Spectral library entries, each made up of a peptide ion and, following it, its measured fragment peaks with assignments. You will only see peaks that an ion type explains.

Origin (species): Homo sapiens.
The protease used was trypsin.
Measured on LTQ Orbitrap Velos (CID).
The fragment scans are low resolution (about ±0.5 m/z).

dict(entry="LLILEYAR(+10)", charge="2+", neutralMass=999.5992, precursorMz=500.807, ms2=[(199.13,29,"a2"),(227.18,40,"b2"),(340.34,24,"b3"),(419.24,20,"y3"),(453.30,9,"b4"),(548.19,52,"y4"),(549.21,12,"y4 isotope"),(661.36,83,"y5"),(662.34,19,"y5 isotope"),(774.42,100,"y6"),(775.38,33,"y6 isotope")])
Conf.: 0.95

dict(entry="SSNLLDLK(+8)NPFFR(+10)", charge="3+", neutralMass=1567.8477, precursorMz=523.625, ms2=[(332.26,8,"y2"),(470.09,46,"y7++"),(479.29,21,"y3"),(488.30,36,"b9-H2O++"),(576.26,44,"y4"),(577.28,16,"y4 isotope"),(584.44,96,"y9++"),(612.31,7,"b6-H2O"),(630.21,8,"b6"),(641.00,47,"y10++"),(690.34,33,"y5"),(691.32,13,"y5 isotope"),(697.64,100,"y11++"),(741.48,13,"y12++")])
Conf.: 0.99